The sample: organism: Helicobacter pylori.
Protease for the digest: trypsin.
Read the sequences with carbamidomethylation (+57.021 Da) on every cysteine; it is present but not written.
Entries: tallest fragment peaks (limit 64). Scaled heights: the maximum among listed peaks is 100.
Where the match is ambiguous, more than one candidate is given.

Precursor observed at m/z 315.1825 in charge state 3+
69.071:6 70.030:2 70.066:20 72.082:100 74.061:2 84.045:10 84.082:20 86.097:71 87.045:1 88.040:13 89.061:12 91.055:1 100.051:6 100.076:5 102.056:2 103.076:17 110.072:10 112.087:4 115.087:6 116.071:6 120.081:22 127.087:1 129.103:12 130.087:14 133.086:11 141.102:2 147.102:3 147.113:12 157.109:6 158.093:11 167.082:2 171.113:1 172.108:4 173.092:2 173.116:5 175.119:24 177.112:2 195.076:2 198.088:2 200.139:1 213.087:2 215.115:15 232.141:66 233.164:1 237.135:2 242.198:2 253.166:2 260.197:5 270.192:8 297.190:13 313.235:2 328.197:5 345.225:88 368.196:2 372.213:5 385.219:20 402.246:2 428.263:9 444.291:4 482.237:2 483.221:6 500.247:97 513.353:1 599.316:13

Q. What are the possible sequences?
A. RIDDVIGR
ID confidence: confident

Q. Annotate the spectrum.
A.
72.082: immonium V
86.097: immonium L/I
88.040: immonium D
112.087: immonium R-17
127.087: b2-17^2
157.109: y1-18
158.093: y1-17
171.113: internal-IG
173.116: y3^2
175.119: y1
215.115: y2-17
232.141: y2
242.198: a2
253.166: b2-17
270.192: b2
328.197: y3-17
345.225: y3
368.196: b3-17
385.219: b3
444.291: y4
482.237: b4-18
483.221: b4-17
500.247: b4
599.316: b5